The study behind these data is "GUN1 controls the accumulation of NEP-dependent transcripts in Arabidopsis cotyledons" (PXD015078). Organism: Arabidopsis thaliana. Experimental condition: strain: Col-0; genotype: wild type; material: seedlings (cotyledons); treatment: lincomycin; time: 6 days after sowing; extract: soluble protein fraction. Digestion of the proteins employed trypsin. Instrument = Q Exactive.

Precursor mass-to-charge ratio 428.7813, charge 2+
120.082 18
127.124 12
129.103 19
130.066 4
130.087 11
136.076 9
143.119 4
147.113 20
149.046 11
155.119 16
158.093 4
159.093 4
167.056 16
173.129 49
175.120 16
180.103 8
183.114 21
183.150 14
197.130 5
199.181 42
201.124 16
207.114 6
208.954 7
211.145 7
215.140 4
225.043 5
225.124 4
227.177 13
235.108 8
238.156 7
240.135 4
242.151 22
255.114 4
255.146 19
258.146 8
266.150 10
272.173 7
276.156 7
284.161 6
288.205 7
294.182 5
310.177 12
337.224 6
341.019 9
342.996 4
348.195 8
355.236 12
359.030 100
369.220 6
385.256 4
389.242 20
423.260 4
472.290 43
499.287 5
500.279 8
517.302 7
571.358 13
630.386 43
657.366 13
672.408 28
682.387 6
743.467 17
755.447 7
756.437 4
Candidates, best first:
- LLLQLEK (tentative, 50%)
- LLIQLEK (tentative, 50%)
Measured neutral mass: 855.548 Da
Matched peaks for the first candidate: y5 (630.39) | a2 (199.18) | y1 (147.11) | y3 (389.24) | y1-18 (129.10) | y6 (743.47) | b2 (227.18) | int(LLQ) (355.24) | y1-17 (130.09) | y4-17 (500.28) | y2-18 (258.15) | y2 (276.16) | y4 (517.30) | y4-18 (499.29)